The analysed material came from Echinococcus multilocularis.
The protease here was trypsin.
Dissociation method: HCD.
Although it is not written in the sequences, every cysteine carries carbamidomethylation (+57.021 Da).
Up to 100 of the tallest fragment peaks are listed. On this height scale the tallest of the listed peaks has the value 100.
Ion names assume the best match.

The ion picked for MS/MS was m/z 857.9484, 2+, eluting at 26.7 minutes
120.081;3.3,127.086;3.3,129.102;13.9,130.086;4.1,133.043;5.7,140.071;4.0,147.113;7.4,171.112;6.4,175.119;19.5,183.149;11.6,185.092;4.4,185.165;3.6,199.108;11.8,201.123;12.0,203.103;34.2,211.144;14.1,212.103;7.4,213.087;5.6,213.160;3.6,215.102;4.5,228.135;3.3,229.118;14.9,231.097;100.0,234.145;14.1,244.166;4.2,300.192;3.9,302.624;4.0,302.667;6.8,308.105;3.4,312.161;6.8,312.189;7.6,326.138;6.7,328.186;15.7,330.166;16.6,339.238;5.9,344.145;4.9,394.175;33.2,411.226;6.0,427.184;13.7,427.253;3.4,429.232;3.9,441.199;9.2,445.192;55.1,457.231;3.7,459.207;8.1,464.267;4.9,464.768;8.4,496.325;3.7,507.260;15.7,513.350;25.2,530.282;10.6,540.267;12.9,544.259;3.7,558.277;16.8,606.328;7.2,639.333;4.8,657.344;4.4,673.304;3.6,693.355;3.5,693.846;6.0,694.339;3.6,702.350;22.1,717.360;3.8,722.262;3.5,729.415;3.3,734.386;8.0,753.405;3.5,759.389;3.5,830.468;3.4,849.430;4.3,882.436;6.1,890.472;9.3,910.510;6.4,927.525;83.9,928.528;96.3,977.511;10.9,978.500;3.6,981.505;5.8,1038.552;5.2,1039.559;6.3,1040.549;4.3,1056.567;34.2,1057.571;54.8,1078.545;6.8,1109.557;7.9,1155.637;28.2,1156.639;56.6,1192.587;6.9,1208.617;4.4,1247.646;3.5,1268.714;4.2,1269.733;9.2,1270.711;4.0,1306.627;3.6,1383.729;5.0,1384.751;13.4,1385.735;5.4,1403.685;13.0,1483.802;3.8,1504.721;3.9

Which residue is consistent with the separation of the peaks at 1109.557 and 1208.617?
Peak-to-peak difference 99.060; matches valine (V), residue mass 99.068.

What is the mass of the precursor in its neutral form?
Take the m/z, subtract 1.00728, multiply what remains by 2, and you get 1713.882 Da.

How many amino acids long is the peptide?
It contains 16 residues.

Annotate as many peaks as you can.
129.102,y1-H2O
130.086,y1-NH3
133.043,imm C(cam)
147.113,y1
183.149,a2
211.144,b2
234.145,y2
312.189,b3
394.175,y3
507.260,y4
606.328,y5
693.355,y13-H2O 2+
693.846,y13-NH3 2+
702.350,y13 2+
717.360,y6-NH3
734.386,y6
849.430,prec-NH3 2+
882.436,b9
890.472,y8
977.511,y9
981.505,b10
1078.545,y10
1109.557,b11
1192.587,y11
1208.617,b12
1306.627,y12
1403.685,y13
1504.721,y14

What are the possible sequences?
IPTPNNTSGVQVICSK
Reliability: 90%
Further peaks fit a co-eluting peptide: TEVDIVEPTSEPLKR, 2+, precursor 856.96. Ions: y1 175.119, b2 231.097, b3 330.166, b4 445.192, y4 513.350, b5 558.277, b6 657.344, y7 830.468, y8 927.525, y9 1056.567, y10 1155.637, y11 1268.714